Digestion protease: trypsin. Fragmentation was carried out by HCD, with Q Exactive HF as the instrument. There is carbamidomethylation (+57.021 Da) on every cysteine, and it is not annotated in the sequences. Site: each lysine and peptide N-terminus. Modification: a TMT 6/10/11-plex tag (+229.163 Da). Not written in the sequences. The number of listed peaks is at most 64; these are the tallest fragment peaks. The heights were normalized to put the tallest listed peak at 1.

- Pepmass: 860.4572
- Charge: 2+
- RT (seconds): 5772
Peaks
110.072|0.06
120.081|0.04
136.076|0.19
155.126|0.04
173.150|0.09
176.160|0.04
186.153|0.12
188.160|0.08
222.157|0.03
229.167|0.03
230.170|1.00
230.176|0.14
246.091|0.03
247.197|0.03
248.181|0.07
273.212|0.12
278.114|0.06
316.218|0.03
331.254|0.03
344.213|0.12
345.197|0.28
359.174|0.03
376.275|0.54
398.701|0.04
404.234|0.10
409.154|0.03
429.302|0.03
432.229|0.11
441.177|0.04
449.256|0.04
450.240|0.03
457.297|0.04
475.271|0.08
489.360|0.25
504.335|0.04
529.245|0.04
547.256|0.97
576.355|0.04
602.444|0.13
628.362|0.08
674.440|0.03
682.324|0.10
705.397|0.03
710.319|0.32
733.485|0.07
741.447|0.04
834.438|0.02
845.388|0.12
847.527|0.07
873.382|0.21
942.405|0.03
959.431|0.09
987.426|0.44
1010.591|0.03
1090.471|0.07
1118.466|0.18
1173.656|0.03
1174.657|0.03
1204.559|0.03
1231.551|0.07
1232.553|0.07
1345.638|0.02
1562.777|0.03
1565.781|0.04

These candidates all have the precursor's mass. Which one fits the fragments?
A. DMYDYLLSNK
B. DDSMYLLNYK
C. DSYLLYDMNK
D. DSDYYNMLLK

The answer is D, DSDYYNMLLK.

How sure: 99%
Marked peaks:
136.076  imm(Y)
230.170  cleaved tag
246.091  int. NM
278.114  int. YN
345.197  b1
359.174  int. NML
376.275  y1
404.234  a2
409.154  int. YNM
432.229  b2
441.177  int. YYN
489.360  y2
529.245  b3-H2O
547.256  b3
602.444  y3
682.324  a4
710.319  b4
733.485  y4
845.388  a5
847.527  y5
873.382  b5
959.431  a6
987.426  b6
1010.591  y6
1090.471  a7
1118.466  b7
1173.656  y7
1174.657  y7 13C
1231.551  b8
1232.553  b8 13C